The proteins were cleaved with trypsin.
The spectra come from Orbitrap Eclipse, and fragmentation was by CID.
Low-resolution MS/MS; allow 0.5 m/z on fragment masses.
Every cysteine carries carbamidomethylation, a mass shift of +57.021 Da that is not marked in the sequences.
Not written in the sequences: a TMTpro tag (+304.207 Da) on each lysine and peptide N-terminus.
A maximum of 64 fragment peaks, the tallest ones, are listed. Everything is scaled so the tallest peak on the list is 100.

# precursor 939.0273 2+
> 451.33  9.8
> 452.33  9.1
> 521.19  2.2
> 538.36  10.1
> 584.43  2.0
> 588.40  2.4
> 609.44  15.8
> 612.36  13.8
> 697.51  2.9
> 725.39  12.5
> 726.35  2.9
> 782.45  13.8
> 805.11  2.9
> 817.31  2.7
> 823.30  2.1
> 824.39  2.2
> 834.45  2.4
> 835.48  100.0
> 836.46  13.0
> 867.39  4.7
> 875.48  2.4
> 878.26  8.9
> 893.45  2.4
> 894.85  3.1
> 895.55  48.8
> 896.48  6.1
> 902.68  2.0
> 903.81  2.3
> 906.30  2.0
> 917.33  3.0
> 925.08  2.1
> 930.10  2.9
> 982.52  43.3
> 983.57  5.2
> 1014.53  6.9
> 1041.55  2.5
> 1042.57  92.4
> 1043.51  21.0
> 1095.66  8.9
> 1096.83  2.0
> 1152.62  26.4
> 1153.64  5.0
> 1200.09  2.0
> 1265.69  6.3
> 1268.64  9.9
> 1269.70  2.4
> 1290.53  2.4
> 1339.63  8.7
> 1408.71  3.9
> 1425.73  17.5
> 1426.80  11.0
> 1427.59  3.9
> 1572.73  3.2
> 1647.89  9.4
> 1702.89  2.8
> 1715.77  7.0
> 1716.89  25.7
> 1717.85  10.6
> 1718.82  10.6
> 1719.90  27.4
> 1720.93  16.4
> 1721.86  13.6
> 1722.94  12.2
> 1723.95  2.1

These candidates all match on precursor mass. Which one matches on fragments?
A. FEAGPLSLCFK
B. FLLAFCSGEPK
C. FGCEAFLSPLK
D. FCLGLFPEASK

D: FCLGLFPEASK. Matches (b and y ions) = 5 for A, 6 for B, 4 for C and 17 for D.

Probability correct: 0.99
Fragment matches: 451.33: y1; 452.33: b1; 538.36: y2; 584.43: a2; 609.44: y3; 612.36: b2; 697.51: a3; 725.39: b3; 726.35: b3 isotope; 782.45: b4; 835.48: y5; 836.46: y5 isotope; 895.55: b5; 896.48: b5 isotope; 930.10: parent-H2O++; 982.52: y6; 983.57: y6 isotope; 1014.53: a6; 1042.57: b6; 1043.51: b6 isotope; 1095.66: y7; 1096.83: y7 isotope; 1152.62: y8; 1153.64: y8 isotope; 1265.69: y9; 1268.64: b8; 1269.70: b8 isotope; 1339.63: b9; 1425.73: y10